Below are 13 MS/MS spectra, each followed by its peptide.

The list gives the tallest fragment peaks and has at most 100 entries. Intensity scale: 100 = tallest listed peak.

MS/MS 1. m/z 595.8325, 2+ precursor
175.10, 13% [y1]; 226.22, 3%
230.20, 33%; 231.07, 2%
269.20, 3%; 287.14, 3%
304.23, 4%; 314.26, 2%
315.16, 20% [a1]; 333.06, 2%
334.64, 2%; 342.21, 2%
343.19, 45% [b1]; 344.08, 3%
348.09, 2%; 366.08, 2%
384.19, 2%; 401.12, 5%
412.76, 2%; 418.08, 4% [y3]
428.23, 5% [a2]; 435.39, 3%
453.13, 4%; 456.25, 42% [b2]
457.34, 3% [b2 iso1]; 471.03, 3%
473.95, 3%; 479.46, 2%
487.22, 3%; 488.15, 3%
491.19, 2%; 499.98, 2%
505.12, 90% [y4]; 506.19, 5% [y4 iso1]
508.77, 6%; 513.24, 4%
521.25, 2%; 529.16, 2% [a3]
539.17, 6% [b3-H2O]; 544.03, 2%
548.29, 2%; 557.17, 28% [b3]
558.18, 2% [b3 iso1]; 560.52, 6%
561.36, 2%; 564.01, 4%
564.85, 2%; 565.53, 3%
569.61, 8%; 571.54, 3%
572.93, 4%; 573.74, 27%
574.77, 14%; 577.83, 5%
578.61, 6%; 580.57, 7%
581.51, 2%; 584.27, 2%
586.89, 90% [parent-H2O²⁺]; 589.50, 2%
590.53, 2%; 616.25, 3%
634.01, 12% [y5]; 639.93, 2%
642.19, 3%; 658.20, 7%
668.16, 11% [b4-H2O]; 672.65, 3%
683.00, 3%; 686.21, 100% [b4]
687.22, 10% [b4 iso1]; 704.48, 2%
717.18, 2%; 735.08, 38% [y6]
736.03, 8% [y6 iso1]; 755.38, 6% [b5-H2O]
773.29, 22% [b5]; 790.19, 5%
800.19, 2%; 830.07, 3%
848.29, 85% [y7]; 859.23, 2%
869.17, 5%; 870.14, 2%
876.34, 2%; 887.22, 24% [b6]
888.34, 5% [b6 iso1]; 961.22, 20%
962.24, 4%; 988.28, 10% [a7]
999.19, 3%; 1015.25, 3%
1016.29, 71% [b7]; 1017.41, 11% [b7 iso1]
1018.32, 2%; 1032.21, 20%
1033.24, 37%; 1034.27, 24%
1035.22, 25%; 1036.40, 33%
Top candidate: [+229.1629]-LLTESNER
Est. probability: 98%
Mods: a TMT 6/10/11-plex tag on the N-terminus
Precursor mass error: -0.1 ppm
Bonds covered: 7 of 7
Stretches of unproven order: none

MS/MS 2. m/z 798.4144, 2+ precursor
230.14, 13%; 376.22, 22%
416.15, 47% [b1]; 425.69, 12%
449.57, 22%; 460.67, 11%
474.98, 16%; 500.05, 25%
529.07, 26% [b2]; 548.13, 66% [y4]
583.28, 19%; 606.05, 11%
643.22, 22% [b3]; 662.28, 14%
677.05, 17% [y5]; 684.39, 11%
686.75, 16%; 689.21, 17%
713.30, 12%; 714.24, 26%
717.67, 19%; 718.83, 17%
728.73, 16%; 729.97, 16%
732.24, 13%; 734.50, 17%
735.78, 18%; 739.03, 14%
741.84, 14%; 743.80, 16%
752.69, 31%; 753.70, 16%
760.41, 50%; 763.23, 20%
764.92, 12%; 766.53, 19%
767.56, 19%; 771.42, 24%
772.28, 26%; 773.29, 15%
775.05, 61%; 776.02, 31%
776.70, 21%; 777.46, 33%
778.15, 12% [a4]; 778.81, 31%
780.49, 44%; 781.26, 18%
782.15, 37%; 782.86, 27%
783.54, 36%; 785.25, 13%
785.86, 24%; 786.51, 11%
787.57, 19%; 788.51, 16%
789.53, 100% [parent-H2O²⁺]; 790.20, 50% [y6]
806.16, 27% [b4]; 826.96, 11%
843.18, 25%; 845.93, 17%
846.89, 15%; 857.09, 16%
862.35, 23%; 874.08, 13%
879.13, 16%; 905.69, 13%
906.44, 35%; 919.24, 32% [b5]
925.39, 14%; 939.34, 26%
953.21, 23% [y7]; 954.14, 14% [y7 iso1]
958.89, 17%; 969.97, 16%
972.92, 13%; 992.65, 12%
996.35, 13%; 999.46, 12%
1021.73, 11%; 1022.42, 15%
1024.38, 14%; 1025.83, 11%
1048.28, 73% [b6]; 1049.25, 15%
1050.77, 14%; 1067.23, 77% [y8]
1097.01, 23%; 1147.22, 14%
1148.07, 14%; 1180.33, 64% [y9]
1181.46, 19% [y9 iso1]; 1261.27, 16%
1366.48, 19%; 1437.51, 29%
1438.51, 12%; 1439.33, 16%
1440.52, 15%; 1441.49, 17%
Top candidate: [+229.1629]-WINYLEVNC[+57.0215]R
Est. probability: 99%
Mods: a TMT 6/10/11-plex tag on the N-terminus and carbamidomethylation on C9
Precursor mass error: +0.9 ppm
Bonds covered: 6 of 9
Organism: Mus musculus
Stretches of unproven order: V7-R10

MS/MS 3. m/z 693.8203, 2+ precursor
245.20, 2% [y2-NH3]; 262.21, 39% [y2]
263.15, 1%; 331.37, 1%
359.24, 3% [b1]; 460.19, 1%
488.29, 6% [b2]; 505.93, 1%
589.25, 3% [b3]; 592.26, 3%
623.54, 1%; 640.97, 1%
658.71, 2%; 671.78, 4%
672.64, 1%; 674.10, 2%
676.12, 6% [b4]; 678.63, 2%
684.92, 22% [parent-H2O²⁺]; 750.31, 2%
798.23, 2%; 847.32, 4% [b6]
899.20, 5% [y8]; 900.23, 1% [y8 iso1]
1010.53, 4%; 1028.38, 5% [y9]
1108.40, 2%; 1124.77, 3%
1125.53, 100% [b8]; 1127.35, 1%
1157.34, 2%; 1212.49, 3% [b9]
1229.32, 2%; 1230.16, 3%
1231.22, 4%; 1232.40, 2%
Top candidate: [+229.1629]-EETSGNYDSR
Est. probability: 99%
Mods: a TMT 6/10/11-plex tag on the N-terminus
Precursor mass error: -0.1 ppm
Bonds covered: 7 of 9
Organism: Mus musculus
Stretches of unproven order: G5-N6, Y7-D8

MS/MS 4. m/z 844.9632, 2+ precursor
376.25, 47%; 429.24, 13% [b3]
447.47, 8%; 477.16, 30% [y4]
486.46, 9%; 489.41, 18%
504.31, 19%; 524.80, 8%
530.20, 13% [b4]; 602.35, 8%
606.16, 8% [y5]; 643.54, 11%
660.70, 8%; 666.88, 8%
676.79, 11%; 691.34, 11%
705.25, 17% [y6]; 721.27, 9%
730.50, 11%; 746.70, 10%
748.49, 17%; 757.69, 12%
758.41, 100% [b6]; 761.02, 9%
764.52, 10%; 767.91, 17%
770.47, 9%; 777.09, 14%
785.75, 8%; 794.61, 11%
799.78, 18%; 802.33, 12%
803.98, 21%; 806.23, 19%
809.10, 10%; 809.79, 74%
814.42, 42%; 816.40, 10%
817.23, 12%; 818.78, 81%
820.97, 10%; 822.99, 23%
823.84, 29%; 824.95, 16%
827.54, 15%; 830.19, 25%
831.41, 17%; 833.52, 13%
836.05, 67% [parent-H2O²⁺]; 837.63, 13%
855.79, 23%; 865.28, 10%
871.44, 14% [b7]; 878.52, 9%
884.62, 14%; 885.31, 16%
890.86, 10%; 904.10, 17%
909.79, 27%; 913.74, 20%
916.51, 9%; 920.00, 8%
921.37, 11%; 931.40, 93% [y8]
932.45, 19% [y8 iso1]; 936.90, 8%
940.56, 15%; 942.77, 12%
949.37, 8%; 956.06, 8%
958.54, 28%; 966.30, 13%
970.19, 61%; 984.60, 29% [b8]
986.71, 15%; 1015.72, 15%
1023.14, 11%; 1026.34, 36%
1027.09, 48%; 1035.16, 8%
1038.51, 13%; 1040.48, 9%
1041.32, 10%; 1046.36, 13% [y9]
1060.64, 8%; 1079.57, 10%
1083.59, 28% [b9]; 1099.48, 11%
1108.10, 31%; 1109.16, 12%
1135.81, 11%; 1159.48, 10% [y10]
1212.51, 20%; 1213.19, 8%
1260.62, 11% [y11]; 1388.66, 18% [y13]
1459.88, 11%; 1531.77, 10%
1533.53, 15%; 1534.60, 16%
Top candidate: [+229.1629]-AGATLDILVENMGR
Est. probability: 99%
Mods: a TMT 6/10/11-plex tag on the N-terminus
Precursor mass error: -0.7 ppm
Bonds covered: 9 of 13
Stretches of unproven order: G2-A3, N11-R14

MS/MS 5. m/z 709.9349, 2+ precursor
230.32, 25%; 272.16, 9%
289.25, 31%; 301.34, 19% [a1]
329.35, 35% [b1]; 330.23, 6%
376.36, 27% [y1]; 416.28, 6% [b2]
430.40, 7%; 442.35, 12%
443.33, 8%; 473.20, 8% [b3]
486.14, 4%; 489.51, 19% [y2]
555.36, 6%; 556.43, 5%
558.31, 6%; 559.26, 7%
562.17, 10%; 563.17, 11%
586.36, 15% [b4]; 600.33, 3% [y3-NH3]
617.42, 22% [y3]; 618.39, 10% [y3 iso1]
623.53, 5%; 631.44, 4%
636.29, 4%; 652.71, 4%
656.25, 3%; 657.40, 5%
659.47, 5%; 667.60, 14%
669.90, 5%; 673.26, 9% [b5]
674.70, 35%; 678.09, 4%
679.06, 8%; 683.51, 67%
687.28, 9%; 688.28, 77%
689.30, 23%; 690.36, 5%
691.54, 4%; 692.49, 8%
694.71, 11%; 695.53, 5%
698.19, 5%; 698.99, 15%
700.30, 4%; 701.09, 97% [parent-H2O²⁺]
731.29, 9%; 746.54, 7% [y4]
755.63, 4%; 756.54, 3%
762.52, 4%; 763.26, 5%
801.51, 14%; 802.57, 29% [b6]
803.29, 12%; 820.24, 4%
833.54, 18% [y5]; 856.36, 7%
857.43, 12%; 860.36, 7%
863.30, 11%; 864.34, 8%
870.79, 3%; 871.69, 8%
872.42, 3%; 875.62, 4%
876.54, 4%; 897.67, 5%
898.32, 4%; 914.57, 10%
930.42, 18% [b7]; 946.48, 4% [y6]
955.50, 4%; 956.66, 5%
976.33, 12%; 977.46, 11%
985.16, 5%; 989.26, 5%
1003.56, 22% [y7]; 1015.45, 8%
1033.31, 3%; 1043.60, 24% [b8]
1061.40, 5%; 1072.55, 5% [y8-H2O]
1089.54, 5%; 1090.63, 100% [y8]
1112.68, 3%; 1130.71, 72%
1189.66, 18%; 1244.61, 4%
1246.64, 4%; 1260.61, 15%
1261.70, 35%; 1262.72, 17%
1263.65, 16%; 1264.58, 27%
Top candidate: [+229.1629]-VSGLSEQLK[+229.1629]
Est. probability: 99%
Mods: a TMT 6/10/11-plex tag on the N-terminus and a TMT 6/10/11-plex tag on K9
Precursor mass error: +0.4 ppm
Bonds covered: 8 of 8
Organism: Mus musculus
Stretches of unproven order: none

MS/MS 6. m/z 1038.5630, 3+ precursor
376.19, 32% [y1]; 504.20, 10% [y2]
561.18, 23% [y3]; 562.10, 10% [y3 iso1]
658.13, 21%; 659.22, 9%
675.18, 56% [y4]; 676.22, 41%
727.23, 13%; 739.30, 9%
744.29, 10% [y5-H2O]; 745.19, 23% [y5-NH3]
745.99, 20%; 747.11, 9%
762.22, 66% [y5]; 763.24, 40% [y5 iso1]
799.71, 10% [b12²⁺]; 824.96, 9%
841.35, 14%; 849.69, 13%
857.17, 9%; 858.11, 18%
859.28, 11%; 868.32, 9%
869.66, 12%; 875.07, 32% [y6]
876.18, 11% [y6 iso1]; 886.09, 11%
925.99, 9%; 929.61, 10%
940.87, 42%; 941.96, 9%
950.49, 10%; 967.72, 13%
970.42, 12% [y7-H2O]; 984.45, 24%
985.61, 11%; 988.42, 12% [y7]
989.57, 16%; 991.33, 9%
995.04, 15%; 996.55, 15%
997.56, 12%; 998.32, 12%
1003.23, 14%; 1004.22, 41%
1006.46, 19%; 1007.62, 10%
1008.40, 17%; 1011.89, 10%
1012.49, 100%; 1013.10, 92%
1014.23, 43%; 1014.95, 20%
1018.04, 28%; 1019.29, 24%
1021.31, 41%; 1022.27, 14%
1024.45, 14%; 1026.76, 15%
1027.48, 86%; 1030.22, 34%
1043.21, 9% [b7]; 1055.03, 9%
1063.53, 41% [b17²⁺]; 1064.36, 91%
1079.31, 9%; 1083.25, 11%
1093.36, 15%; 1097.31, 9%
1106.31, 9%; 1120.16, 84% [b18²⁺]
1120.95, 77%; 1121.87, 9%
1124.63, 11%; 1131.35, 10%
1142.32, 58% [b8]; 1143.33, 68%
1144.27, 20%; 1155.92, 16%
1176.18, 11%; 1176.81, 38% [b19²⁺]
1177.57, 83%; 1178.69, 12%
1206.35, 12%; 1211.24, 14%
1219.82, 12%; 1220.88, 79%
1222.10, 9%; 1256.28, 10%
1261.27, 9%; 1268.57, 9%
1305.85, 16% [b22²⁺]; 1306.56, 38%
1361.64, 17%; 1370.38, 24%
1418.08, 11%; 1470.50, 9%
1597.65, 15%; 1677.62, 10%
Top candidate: [+229.1629]-AQQETQQVPTEEVSLEVLLSNGQK[+229.1629]
Est. probability: 90%
Mods: a TMT 6/10/11-plex tag on the N-terminus and a TMT 6/10/11-plex tag on K24
Precursor mass error: +0.5 ppm
Bonds covered: 10 of 23
Organism: Mus musculus
Stretches of unproven order: A1-Q7, P9-E12, V13-V17

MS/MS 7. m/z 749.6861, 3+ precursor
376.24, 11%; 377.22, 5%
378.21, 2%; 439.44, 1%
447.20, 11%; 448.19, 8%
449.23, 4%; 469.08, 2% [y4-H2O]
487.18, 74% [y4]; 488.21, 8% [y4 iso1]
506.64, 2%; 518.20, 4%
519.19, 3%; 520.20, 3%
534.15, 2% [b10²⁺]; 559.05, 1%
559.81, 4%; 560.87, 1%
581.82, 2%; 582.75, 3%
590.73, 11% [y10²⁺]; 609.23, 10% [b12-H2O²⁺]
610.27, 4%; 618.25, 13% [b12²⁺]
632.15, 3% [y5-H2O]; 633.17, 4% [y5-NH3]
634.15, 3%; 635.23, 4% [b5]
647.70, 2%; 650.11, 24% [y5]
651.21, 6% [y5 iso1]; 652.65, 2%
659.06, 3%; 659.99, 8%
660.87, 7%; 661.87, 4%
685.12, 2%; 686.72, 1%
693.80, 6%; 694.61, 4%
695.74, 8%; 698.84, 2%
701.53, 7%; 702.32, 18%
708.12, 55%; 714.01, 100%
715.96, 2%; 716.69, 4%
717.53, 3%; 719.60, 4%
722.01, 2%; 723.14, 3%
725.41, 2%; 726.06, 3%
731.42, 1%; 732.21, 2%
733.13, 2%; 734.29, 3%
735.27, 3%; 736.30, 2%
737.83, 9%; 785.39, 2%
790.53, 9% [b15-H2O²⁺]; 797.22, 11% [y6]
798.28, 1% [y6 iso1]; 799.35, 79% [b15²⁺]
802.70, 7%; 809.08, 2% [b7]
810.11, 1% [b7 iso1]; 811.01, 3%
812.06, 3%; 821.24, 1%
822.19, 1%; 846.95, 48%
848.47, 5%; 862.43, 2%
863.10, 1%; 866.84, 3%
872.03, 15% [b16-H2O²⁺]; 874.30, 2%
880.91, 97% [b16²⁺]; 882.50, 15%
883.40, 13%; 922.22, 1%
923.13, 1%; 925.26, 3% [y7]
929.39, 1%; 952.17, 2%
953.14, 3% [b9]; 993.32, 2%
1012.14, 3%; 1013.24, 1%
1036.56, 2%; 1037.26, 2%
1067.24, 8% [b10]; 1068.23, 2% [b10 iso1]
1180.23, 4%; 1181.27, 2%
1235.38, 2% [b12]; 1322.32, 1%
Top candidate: [+229.1629]-SGSSSSSSGNPASQFYPQSR
Est. probability: 99%
Mods: a TMT 6/10/11-plex tag on the N-terminus
Precursor mass error: -1.7 ppm
Bonds covered: 9 of 19
Organism: Mus musculus
Stretches of unproven order: S1-S5, S8-G9, P11-A12, P17-R20

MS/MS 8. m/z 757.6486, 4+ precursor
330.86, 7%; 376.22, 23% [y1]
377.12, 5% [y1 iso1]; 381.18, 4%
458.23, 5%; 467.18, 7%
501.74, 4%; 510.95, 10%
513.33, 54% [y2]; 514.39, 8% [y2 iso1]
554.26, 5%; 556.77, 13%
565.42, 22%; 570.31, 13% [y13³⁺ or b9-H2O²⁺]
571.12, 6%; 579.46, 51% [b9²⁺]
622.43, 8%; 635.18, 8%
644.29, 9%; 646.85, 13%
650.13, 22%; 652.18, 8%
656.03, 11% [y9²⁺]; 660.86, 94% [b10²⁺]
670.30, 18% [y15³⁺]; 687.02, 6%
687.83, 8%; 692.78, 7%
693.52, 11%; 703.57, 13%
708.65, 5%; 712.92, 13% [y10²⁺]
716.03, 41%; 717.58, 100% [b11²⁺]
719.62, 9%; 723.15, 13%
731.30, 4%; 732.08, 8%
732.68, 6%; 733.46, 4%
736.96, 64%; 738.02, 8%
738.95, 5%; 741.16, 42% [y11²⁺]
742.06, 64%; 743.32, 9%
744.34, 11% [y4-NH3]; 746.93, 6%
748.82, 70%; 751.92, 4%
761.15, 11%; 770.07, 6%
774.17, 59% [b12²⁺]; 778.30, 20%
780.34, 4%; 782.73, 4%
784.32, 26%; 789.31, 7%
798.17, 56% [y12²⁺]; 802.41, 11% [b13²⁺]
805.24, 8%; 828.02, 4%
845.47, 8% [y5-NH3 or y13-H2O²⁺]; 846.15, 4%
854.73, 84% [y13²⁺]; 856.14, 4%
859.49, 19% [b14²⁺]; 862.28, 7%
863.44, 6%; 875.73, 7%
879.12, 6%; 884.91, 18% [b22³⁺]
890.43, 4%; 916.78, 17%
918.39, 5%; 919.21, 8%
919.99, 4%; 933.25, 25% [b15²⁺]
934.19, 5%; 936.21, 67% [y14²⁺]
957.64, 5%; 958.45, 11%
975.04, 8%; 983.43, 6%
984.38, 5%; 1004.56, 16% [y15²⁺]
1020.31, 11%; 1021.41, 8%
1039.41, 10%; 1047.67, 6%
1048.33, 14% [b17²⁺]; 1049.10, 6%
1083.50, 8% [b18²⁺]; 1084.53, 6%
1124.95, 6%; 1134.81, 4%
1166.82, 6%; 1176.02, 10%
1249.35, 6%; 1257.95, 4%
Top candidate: [+229.1629]-AYGNLGNTHYLLGNFTEATTFHK[+229.1629]
Est. probability: 99%
Mods: a TMT 6/10/11-plex tag on the N-terminus and a TMT 6/10/11-plex tag on K23
Precursor mass error: -0.1 ppm
Bonds covered: 12 of 22
Organism: Mus musculus
Stretches of unproven order: A1-T8, T16-E17, T19-F21

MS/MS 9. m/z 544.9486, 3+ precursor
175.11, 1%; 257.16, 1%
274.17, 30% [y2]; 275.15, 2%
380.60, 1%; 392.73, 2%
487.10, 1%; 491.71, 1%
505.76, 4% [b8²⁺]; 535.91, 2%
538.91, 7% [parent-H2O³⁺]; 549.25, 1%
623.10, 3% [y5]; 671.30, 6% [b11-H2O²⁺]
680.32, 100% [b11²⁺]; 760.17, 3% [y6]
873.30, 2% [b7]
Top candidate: [+229.1629]-GNTQATAHSFDVR
Est. probability: 90%
Mods: a TMT 6/10/11-plex tag on the N-terminus
Precursor mass error: +1.3 ppm
Bonds covered: 3 of 12
Organism: Mus musculus
Stretches of unproven order: G1-A7, S9-D11, V12-R13

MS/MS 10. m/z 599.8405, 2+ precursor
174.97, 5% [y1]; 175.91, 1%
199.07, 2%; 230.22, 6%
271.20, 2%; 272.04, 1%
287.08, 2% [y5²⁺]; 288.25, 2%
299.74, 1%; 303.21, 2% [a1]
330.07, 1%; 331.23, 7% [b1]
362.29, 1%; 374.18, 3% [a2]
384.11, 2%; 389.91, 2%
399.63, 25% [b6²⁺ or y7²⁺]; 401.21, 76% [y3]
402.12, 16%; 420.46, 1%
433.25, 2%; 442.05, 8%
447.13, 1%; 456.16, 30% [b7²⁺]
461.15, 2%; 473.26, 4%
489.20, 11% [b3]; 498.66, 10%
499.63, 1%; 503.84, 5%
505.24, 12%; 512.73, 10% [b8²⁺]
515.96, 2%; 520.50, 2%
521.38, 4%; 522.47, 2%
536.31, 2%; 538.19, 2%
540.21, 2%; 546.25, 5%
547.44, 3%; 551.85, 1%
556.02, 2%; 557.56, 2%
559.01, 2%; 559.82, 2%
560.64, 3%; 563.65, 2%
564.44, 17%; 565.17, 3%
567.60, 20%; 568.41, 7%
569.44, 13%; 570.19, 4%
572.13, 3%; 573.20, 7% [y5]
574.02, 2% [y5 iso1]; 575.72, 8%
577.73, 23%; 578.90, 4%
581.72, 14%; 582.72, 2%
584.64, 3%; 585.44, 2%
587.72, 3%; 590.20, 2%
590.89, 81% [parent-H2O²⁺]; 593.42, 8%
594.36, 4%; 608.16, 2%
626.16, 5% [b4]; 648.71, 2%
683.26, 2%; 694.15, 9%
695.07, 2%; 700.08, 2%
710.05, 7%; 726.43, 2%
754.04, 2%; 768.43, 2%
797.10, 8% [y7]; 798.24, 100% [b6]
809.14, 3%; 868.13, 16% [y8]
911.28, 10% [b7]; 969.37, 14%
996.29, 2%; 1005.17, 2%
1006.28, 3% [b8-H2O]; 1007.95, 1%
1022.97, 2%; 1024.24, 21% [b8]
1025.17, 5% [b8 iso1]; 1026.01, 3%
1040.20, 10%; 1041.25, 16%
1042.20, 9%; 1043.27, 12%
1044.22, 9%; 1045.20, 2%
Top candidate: [+229.1629]-TASHGDLIR
Est. probability: 99%
Mods: a TMT 6/10/11-plex tag on the N-terminus
Precursor mass error: -0.4 ppm
Bonds covered: 7 of 8
Organism: Mus musculus
Stretches of unproven order: G5-D6

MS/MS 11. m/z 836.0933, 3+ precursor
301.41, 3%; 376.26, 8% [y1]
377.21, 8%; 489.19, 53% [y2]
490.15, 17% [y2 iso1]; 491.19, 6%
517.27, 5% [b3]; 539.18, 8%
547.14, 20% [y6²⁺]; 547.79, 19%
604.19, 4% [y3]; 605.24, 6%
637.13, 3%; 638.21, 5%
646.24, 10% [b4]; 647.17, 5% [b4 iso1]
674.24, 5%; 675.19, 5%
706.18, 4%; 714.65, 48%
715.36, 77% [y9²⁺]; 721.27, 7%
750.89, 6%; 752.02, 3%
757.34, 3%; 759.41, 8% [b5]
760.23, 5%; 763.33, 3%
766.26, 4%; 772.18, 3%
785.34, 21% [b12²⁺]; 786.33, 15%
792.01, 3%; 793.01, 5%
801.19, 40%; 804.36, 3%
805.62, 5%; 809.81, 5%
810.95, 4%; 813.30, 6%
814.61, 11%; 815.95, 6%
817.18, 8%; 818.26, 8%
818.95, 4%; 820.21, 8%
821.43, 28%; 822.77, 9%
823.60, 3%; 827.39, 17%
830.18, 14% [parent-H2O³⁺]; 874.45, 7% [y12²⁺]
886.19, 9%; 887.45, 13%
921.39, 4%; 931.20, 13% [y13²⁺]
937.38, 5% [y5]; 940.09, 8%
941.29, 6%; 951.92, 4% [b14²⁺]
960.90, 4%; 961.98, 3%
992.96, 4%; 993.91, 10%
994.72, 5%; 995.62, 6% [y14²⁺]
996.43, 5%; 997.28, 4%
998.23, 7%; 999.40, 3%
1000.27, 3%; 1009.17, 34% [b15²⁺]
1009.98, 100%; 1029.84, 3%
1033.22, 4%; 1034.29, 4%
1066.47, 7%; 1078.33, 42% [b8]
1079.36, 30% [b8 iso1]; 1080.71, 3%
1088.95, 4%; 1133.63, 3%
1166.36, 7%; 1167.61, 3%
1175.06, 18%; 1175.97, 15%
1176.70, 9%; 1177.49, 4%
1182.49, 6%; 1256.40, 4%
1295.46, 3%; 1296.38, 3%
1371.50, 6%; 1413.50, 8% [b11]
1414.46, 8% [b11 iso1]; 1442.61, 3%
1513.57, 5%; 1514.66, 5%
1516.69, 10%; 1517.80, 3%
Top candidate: [+229.1629]-TGEELGFDYGDRFWDIK[+229.1629]
Est. probability: 99%
Mods: a TMT 6/10/11-plex tag on the N-terminus and a TMT 6/10/11-plex tag on K17
Precursor mass error: -0.0 ppm
Bonds covered: 9 of 16
Organism: Mus musculus
Stretches of unproven order: T1-E3, G6-D8, Y9-D11, F13-W14

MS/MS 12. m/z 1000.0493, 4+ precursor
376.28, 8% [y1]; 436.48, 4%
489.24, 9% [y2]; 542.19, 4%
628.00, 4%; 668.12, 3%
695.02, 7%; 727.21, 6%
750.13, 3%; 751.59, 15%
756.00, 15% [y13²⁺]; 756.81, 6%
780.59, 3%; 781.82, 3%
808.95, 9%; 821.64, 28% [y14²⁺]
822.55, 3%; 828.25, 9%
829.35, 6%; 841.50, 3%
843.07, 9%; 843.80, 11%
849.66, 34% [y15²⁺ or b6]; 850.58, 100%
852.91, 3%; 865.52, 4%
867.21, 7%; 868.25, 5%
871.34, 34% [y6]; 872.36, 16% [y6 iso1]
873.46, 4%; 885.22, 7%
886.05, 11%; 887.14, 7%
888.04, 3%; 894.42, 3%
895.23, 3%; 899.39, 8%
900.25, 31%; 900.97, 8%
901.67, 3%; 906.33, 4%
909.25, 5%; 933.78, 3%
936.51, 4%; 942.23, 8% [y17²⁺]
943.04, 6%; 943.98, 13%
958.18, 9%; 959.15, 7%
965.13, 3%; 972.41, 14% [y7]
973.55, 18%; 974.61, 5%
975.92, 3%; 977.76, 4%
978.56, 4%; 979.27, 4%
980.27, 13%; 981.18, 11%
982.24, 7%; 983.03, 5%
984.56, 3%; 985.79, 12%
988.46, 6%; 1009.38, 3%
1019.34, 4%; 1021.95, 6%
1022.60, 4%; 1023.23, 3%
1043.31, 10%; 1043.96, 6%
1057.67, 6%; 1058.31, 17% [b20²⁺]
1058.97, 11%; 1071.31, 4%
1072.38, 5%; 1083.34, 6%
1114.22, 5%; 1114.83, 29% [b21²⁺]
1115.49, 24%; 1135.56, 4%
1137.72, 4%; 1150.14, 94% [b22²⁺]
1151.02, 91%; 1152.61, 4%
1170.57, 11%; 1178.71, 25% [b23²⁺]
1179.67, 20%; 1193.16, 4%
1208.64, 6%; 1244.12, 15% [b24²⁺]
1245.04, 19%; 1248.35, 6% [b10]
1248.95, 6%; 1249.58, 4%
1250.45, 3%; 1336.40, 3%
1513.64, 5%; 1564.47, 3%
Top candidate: [+229.1629]-ASFANEDGQVSPGSLLLAGAIAGMPAASLVTPADVIK[+229.1629]
Est. probability: 90%
Mods: a TMT 6/10/11-plex tag on the N-terminus and a TMT 6/10/11-plex tag on K37
Precursor mass error: +0.8 ppm
Bonds covered: 10 of 36
Organism: Mus musculus
Stretches of unproven order: A1-V10, S11-A20, P25-V30, P32-V35

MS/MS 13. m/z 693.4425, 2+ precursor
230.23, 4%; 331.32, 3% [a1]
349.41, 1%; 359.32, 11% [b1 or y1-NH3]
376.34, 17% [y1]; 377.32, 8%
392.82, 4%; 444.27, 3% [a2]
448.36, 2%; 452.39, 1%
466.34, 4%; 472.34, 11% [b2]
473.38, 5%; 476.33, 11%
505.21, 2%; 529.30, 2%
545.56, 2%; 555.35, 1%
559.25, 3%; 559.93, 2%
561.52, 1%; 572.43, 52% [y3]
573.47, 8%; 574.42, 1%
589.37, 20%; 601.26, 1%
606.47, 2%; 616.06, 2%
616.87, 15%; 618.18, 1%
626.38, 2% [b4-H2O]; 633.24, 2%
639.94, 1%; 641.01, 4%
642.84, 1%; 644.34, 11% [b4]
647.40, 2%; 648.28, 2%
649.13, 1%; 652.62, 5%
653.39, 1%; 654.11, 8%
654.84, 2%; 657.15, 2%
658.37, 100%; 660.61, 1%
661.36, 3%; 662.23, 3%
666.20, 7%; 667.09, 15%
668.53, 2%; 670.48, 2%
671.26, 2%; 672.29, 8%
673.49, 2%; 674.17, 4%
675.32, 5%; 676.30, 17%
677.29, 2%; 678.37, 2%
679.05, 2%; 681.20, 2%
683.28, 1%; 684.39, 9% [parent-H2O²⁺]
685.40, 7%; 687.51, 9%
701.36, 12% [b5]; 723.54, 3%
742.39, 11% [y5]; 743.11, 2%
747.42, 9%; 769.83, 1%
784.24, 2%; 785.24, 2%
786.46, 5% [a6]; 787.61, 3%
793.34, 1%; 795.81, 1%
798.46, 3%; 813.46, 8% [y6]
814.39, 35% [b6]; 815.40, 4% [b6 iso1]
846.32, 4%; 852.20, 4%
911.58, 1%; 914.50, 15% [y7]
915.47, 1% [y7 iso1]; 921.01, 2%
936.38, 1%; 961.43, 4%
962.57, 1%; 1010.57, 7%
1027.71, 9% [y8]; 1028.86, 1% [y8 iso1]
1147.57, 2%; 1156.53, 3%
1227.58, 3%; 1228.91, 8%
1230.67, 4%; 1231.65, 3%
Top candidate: [+229.1629]-EITAGLPVK[+229.1629]
Est. probability: 99%
Mods: a TMT 6/10/11-plex tag on the N-terminus and a TMT 6/10/11-plex tag on K9
Precursor mass error: +0.6 ppm
Bonds covered: 7 of 8
Organism: Mus musculus
Stretches of unproven order: P7-V8

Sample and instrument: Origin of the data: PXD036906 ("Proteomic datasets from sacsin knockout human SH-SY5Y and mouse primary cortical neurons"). organism=Mus musculus. The proteins were cleaved with trypsin. Note that fragmentation was by CID. Low-resolution MS/MS; allow 0.5 m/z on fragment masses.